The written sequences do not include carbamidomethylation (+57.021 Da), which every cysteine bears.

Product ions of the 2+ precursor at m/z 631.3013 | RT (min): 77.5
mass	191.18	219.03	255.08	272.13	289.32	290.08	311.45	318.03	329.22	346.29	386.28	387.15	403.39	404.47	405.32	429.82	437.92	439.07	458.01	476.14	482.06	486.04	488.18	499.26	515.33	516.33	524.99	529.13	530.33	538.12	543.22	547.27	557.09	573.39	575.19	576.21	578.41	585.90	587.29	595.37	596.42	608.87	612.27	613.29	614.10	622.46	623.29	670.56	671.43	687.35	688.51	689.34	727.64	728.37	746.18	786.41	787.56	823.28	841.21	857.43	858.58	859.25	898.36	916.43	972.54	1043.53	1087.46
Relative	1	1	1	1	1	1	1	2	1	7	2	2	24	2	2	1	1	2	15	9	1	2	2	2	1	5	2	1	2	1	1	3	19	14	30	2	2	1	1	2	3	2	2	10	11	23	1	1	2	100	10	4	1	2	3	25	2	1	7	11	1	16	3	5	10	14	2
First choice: SMADAVGGGLGGNR
Estimated probability: 99%
Formula: C49H84N18O19S
Explained intensity: 78%
Bond coverage: 10 of 13
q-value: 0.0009
Source protein: Uncharacterized protein (NPIL_72661, A0A8X6MMH5)
Neutral mass: 1260.588 Da
Order not fixed by the main ion series: S1-M2, G12-N13
Annotated peaks: y3 = 346.29 | b4-H2O = 387.15 | y4 = 403.39 | y4 iso1 = 404.47 | b4 = 405.32 | b5 = 476.14 | y5-NH3 = 499.26 | y5 = 516.33 | a6 = 547.27 | y6 = 573.39 | b6 = 575.19 | b6 iso1 = 576.21 | y7-H2O = 612.27 | y7-NH3 = 613.29 | prec-H2O²⁺ = 622.46 | b8-H2O = 671.43 | y8 = 687.35 | y8 iso1 = 688.51 | b8 = 689.34 | b9 = 746.18 | y9 = 786.41 | y9 iso1 = 787.56 | y10 = 857.43 | y10 iso1 = 858.58 | b10 = 859.25 | b11-H2O = 898.36 | b11 = 916.43 | y11 = 972.54 | y12 = 1043.53 | b13 = 1087.46

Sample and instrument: Sample: Nephila pilipes. The sample: material: dragline silk. The proteins underwent trypsin digestion. Instrument for these spectra: LTQ Orbitrap. Low-resolution MS/MS; allow 0.5 m/z on fragment masses.